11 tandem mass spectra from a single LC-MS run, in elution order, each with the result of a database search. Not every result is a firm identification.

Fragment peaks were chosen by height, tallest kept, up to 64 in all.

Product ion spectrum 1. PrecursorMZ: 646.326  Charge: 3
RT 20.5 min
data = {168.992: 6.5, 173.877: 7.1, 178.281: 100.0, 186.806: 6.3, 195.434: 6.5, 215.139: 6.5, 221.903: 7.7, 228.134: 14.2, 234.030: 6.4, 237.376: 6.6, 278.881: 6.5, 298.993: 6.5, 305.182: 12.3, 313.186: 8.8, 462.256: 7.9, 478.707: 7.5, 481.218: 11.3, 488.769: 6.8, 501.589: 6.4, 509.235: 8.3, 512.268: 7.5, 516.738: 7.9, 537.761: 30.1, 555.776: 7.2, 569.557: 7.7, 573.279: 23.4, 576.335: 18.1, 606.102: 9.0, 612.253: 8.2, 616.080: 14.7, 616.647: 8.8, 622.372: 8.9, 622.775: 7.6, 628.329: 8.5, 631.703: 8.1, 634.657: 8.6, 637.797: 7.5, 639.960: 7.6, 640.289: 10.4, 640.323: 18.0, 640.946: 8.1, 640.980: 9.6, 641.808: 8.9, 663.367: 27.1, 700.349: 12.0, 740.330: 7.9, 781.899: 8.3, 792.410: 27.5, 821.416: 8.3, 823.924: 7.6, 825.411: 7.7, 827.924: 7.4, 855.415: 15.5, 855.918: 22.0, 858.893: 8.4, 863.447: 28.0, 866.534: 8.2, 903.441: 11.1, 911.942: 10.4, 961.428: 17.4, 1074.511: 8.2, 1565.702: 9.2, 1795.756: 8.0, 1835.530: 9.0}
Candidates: {"VQM(ox)AKEEELAESSAISAK": "probable, 90%"}
Mods: oxidation on M3
Explained intensity: 38%
Source protein: Chromosome partition protein Smc (smc, P51834)
Neutral mass: 1935.956 Da
Marked peaks:
b2: 228.134
y3: 305.182
b8++: 481.218
y10++: 488.769
b9++: 537.761
b10++: 573.279
y6: 576.335
b11++: 637.797
parent-H2O+++: 640.323
y7: 663.367
y15++: 781.899
y8: 792.410
y16++: 855.415
y16++ 13C: 855.918
y9: 863.447
b8: 961.428
b9: 1074.511

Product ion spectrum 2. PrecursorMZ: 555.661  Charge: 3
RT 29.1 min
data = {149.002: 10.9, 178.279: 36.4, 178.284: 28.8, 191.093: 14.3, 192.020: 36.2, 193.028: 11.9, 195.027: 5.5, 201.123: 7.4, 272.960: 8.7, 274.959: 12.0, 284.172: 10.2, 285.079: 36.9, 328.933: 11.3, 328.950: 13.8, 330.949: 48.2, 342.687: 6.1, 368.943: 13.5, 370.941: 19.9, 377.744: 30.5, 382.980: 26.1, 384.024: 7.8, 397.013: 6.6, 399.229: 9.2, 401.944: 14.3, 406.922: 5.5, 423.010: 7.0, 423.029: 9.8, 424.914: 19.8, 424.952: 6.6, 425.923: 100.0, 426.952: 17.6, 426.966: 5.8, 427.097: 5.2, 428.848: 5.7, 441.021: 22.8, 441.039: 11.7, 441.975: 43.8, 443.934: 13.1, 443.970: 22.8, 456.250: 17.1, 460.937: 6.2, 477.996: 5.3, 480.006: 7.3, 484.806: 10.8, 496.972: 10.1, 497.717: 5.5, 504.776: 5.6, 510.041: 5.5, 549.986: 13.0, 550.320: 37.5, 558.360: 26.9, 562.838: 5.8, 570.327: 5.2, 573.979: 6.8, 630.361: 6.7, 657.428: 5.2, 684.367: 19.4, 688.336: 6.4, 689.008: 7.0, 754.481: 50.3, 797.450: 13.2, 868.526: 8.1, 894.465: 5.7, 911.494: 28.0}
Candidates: {"KALEQNLNPVVVVNK": "probable, 90%"}
Mods: none
Explained intensity: 23%
Source protein: Large ribosomal subunit assembly factor BipA (bipA, O07631)
Neutral mass: 1663.961 Da
Marked peaks:
b6++: 342.687
y7++: 377.744
b7++: 399.229
b8++: 456.250
b9++: 504.776
parent-NH3+++: 549.986
y5: 558.360
b5: 570.327
y6: 657.428
b6: 684.367
y7: 754.481
b7: 797.450
y8: 868.526
b8-NH3: 894.465
b8: 911.494

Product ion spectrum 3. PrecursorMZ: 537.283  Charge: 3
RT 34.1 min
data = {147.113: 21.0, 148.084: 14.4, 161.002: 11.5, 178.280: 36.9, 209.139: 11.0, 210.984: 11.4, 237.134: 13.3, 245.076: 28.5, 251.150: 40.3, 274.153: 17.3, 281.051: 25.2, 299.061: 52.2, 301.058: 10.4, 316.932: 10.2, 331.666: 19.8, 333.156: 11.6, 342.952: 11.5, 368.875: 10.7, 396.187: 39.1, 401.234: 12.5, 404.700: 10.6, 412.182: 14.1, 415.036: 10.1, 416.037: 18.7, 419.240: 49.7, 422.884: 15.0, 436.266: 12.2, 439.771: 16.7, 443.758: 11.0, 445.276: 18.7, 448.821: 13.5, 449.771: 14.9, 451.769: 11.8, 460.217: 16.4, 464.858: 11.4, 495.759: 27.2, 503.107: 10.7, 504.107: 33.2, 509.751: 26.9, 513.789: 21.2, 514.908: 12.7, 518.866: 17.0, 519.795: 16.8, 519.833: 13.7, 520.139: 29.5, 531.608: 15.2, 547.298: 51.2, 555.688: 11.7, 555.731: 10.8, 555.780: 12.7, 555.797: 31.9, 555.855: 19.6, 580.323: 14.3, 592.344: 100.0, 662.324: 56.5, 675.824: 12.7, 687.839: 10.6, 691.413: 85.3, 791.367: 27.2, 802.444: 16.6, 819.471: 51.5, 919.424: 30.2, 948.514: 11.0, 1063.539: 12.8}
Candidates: {"HLPAQDEQVFNAIK": "confident, 99%"}
Mods: none
Explained intensity: 54%
Source protein: Serine hydroxymethyltransferase (glyA, P39148)
Neutral mass: 1608.827 Da
Marked peaks:
y1: 147.113
internal DE: 245.076
b2: 251.150
b5++: 274.153
b6++: 331.666
internal FNA: 333.156
b7++: 396.187
internal PAQD: 412.182
b4: 419.240
y4: 445.276
b8++: 460.217
b9++: 509.751
parent-NH3+++: 531.608
b5: 547.298
y5: 592.344
b6: 662.324
b12++: 675.824
y6: 691.413
b7: 791.367
y7-NH3: 802.444
y7: 819.471
b8: 919.424
y8: 948.514
y9: 1063.539

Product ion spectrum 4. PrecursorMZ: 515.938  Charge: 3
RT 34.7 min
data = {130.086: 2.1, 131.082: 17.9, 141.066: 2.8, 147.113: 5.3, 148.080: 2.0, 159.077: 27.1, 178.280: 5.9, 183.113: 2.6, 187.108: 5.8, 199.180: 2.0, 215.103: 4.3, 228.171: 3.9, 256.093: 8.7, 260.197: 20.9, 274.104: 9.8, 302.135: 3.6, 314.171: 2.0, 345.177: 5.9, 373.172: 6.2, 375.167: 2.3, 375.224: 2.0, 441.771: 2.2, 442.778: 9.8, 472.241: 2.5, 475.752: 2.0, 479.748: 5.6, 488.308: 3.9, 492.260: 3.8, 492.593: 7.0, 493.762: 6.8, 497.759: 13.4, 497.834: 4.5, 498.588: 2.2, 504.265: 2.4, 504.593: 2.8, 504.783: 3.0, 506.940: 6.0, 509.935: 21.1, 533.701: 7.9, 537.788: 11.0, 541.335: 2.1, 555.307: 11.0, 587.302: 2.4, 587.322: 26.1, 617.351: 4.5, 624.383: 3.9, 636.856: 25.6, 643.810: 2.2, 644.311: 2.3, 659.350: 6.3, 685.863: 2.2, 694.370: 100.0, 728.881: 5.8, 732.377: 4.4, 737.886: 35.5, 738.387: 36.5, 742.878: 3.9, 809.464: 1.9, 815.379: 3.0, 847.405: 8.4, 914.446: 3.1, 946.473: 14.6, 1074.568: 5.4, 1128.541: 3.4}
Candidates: {"ASDVVKVDDELDLK": "confident, 99%"}
Mods: none
Explained intensity: 77%
Source protein: Small ribosomal subunit protein bS1 homolog (ypfD, P38494)
Neutral mass: 1544.792 Da
Marked peaks:
y1-NH3: 130.086
a2: 131.082
b2-H2O: 141.066
y1: 147.113
b2: 159.077
internal DV-CO: 187.108
internal DV: 215.103
internal VK: 228.171
b3-H2O: 256.093
y2: 260.197
b3: 274.104
internal SDV: 302.135
internal DVV: 314.171
a4: 345.177
b4: 373.172
y3: 375.224
b5: 472.241
y4: 488.308
y13+++: 492.260
parent-H2O+++: 509.935
y9++: 537.788
y10++: 587.322
y5: 617.351
y11++: 636.856
b12++: 643.810
b12++ 13C: 644.311
y12-NH3++: 685.863
y12++: 694.370
y13-H2O++: 728.881
y6: 732.377
y13++: 737.886
y13++ 13C: 738.387
y7: 847.405
y8: 946.473
y9: 1074.568

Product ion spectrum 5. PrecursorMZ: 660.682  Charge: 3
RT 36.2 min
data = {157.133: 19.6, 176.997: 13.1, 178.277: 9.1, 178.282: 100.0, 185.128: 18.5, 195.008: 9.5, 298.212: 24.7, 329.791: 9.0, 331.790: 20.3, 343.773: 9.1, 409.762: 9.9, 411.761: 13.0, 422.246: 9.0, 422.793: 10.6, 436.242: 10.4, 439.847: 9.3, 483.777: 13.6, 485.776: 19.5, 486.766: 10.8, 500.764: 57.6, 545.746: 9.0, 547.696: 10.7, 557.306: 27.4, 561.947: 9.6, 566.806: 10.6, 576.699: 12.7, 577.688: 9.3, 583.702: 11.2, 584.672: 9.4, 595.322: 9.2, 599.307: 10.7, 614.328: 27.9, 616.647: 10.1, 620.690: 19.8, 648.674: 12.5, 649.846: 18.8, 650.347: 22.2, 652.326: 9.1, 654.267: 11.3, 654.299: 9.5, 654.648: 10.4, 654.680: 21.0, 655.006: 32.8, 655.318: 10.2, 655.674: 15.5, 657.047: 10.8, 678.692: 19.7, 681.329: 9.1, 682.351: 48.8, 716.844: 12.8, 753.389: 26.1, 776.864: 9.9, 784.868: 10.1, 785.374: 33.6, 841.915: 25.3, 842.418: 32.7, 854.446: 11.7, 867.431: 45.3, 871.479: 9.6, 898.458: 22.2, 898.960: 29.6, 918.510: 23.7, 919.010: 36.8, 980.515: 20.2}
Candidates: {"ALILHADHELNASTFTAR": "confident, 99%"}
Mods: none
Explained intensity: 52%
Source protein: Citrate synthase 2 (citZ, P39120)
Neutral mass: 1979.024 Da
Marked peaks:
a2: 157.133
b2: 185.128
b3: 298.212
b8++: 436.242
b9++: 500.764
b10++: 557.306
y5: 595.322
y16+++: 599.307
b11++: 614.328
b12++: 649.846
b12++ 13C: 650.347
parent-H2O+++: 654.680
parent-NH3+++: 655.006
y12++: 681.329
y6: 682.351
y13++: 716.844
y7: 753.389
y14-NH3++: 776.864
y14++: 785.374
y15++: 841.915
y15++ 13C: 842.418
y8: 867.431
b8: 871.479
y16++: 898.458
y16++ 13C: 898.960
y9: 980.515

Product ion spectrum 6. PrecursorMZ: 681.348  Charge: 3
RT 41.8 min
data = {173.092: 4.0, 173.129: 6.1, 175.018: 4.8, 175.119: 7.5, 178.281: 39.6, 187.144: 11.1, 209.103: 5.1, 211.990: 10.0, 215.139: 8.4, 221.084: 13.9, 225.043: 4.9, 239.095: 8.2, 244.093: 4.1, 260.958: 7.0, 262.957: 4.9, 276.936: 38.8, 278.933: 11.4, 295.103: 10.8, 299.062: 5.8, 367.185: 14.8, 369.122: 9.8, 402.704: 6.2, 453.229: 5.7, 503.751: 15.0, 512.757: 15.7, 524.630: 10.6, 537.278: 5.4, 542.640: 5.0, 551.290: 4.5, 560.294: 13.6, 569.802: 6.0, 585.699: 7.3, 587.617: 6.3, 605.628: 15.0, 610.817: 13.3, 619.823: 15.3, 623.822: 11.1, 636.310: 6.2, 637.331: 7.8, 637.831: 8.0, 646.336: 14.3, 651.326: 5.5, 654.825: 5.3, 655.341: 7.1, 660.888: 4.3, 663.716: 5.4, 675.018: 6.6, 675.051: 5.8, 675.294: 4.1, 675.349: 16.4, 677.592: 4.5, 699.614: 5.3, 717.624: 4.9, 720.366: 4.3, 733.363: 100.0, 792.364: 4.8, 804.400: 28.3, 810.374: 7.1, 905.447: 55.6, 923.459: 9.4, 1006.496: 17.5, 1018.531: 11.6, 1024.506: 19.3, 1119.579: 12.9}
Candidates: {"AHSLQGDTLTITAPNEFAR": "confident, 99%"}
Mods: none
Explained intensity: 60%
Source protein: Chromosomal replication initiator protein DnaA (dnaA, P05648)
Neutral mass: 2041.022 Da
Marked peaks:
internal TA: 173.092
y1: 175.119
internal TL-CO: 187.144
b2: 209.103
internal TL: 215.139
internal NE: 244.093
y6++: 367.185
y7++: 402.704
y8++: 453.229
b10-H2O++: 503.751
b10++: 512.757
b5: 537.278
y10-H2O++: 551.290
y10++: 560.294
b12-H2O++: 610.817
b12++: 619.823
y5: 636.310
b13-H2O++: 646.336
b13++: 655.341
parent-H2O+++: 675.349
y6: 733.363
b8-H2O: 792.364
y7: 804.400
b8: 810.374
y8: 905.447
b9: 923.459
b10-H2O: 1006.496
y9: 1018.531
b10: 1024.506
y10: 1119.579

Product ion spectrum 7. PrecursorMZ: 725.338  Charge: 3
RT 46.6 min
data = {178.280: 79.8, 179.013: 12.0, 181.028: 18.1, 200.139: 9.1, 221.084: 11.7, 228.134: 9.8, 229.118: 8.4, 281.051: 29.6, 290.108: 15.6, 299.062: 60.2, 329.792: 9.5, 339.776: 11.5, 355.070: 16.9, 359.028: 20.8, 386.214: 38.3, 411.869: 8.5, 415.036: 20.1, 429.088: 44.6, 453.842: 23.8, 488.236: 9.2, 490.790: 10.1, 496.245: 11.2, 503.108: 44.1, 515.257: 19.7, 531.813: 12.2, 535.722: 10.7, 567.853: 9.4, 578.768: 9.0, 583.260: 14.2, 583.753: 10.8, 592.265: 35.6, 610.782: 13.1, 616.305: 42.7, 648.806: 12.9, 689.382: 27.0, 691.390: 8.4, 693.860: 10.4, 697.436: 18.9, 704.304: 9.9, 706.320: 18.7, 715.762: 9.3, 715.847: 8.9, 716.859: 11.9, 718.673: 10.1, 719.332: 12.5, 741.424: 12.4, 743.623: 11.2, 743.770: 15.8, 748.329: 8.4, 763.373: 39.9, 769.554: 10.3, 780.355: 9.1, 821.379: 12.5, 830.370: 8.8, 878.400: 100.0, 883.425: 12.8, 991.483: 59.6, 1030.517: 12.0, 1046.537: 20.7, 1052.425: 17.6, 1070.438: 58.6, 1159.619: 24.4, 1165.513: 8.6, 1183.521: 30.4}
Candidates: {"ETDVHTTDGNILDFTEPNR": "probable, 90%"}
Mods: none
Explained intensity: 44%
Source protein: Uncharacterized protein YjcH (yjcH, O31630)
Neutral mass: 2172.992 Da
Marked peaks:
internal NI-CO: 200.139
internal NI: 228.134
internal LD: 229.118
y3: 386.214
y8++: 496.245
y4: 515.257
b10++: 535.722
b11-H2O++: 583.260
b11-NH3++: 583.753
b11++: 592.265
y5: 616.305
b12++: 648.806
b13++: 706.320
parent-H2O+++: 719.332
y6: 763.373
b15-H2O++: 821.379
b15++: 830.370
y7: 878.400
y8: 991.483
b10-H2O: 1052.425
b10: 1070.438
b11-H2O: 1165.513
b11: 1183.521

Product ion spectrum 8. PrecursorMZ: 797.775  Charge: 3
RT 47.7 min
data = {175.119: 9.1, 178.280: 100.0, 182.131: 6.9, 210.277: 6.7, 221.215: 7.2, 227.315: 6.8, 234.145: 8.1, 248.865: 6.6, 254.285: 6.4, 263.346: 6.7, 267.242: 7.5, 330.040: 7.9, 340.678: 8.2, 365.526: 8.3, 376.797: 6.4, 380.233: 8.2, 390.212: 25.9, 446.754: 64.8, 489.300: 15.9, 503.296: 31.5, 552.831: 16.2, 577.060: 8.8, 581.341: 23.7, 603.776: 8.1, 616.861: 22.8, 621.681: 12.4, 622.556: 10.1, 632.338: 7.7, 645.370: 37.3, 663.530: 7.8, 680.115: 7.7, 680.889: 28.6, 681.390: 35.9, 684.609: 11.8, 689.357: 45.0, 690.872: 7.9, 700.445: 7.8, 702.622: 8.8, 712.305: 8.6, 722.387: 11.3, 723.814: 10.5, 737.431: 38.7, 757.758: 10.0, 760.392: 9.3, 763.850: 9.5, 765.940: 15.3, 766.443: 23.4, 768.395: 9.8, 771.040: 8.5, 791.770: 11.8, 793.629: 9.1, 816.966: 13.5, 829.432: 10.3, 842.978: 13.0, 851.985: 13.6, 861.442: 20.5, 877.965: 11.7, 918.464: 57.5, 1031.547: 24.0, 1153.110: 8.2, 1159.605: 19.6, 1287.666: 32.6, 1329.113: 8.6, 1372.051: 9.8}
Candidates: {"RLADSHVLIVGAGALGTAGAEGLSR": "confident, 99%"}
Mods: none
Explained intensity: 59%
Source protein: Molybdopterin-synthase adenylyltransferase (moeB, O31702)
Neutral mass: 2390.303 Da
Marked peaks:
y1: 175.119
b6++: 340.678
b7++: 390.212
b8++: 446.754
b9++: 503.296
b10++: 552.831
b11++: 581.341
b12++: 616.861
y6: 632.338
b13++: 645.370
b14++: 680.889
b14++ 13C: 681.390
y7: 689.357
b15++: 737.431
y8: 760.392
b16++: 765.940
b16++ 13C: 766.443
parent-H2O+++: 791.770
b18-H2O++: 842.978
b18++: 851.985
y9: 861.442
y10: 918.464
y11: 1031.547
y13: 1159.605
y15: 1287.666

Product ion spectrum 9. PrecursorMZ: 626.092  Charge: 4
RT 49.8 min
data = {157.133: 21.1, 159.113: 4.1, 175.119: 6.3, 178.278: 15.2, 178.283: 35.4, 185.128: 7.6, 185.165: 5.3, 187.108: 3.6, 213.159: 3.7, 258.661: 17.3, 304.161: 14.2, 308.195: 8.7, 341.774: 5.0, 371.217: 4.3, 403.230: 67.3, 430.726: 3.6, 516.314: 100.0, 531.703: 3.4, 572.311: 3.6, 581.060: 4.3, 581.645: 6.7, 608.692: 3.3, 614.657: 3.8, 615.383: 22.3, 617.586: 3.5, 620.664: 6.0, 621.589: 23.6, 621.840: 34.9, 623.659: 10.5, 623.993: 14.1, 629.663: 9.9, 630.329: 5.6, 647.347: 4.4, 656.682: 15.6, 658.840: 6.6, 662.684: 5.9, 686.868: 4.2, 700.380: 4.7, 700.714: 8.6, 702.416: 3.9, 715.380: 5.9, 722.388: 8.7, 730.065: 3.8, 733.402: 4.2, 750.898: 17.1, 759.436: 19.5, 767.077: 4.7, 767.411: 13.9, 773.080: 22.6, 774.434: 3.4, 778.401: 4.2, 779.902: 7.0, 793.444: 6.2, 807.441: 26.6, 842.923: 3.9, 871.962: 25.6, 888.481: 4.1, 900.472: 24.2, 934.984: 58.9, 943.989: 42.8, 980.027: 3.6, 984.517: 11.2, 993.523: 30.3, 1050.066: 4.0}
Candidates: {"ALEEPIRQIAHNAGLEGSVIVER": "confident, 99%"}
Mods: none
Explained intensity: 77%
Source protein: Chaperonin GroEL (groEL, P28598)
Neutral mass: 2500.339 Da
Marked peaks:
a2: 157.133
internal SV-CO: 159.113
y1: 175.119
b2: 185.128
internal VI-CO: 185.165
internal SV: 187.108
internal VI: 213.159
y4++: 258.661
y2: 304.161
y5++: 308.195
y7-H2O++: 371.217
y3: 403.230
y4: 516.314
b16+++: 581.645
y5: 615.383
parent-H2O++++: 621.589
parent-NH3++++: 621.840
b18+++: 629.663
b19+++: 662.684
b12++: 686.868
b20+++: 700.380
b20+++ 13C: 700.714
y6: 702.416
b13++: 722.388
y20+++: 730.065
b21+++: 733.402
b14++: 750.898
y7: 759.436
y21+++: 773.080
b15++: 807.441
b16++: 871.962
y8: 888.481
b17++: 900.472
b18-H2O++: 934.984
b18++: 943.989
b19++: 993.523
b20++: 1050.066

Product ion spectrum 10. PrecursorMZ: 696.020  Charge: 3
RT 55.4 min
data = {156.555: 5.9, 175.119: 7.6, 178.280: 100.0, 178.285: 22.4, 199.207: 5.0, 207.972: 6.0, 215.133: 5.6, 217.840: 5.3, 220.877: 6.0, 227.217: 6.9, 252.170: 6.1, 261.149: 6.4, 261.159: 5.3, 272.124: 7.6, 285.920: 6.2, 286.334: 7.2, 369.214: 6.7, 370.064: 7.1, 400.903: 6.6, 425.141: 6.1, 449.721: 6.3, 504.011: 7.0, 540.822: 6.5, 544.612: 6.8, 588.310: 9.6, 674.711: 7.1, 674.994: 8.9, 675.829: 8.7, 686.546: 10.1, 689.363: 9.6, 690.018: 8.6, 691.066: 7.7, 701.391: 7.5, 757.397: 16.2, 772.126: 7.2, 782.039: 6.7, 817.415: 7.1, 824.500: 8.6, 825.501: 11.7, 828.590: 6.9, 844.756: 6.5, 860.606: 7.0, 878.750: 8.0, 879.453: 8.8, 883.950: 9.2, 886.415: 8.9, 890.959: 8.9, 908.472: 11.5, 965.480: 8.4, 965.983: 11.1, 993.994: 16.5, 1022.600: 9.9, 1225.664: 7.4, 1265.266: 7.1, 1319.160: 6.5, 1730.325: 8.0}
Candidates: {"VGDGPFPTELKDEIGDQIR": "probable, 90%"}
Mods: none
Explained intensity: 19%
Source protein: Adenylosuccinate synthetase (purA, P29726)
Neutral mass: 2085.038 Da
Marked peaks:
y1: 175.119
b3: 272.124
y5: 588.310
parent-H2O+++: 690.018
y6: 701.391
y13++: 757.397
y15++: 879.453
y17++: 965.480
y17++ 13C: 965.983
y18++: 993.994

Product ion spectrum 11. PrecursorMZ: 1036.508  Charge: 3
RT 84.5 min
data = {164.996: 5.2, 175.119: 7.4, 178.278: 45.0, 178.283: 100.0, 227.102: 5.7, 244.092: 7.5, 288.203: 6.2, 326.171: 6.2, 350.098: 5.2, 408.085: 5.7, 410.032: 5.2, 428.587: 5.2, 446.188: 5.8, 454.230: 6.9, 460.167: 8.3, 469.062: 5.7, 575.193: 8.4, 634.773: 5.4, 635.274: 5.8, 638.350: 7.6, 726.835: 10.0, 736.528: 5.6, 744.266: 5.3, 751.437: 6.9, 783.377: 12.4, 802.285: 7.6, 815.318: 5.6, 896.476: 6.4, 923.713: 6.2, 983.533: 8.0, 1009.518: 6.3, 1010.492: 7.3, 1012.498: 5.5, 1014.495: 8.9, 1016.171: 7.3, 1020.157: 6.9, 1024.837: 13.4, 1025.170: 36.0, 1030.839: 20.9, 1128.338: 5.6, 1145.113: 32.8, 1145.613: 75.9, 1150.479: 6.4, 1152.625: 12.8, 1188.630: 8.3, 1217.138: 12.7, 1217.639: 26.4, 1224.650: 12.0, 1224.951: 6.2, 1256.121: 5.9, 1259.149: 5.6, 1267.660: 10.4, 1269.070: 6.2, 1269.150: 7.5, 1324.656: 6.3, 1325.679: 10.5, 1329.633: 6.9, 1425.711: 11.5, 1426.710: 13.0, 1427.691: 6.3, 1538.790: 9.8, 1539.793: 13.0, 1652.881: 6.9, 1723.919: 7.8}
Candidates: not identified
Neutral mass: 3106.502 Da

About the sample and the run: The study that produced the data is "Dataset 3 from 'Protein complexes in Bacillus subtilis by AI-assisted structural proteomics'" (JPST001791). The sample material stems from Bacillus subtilis subsp. subtilis str. 168. In-cell crosslinking mass spectrometry with the cleavable crosslinker DSSO was used to map protein-protein interactions in Bacillus subtilis. For this dataset the soluble proteome of crosslinked cells was separated by protein size exclusion chromatography into pools, each digested, with crosslinked peptides enriched and fractionated by cation exchange and peptide size exclusion chromatography before LC-MS; results were used to validate AlphaFold-Multimer models. Conditions of this sample: strain: 168; material: cells, soluble proteome; treatment: in-cell crosslinking with DSSO; extract: crosslinked peptides enriched by cation exchange and size exclusion chromatography. Digested with trypsin. Acquisition instrument: Orbitrap Fusion Lumos.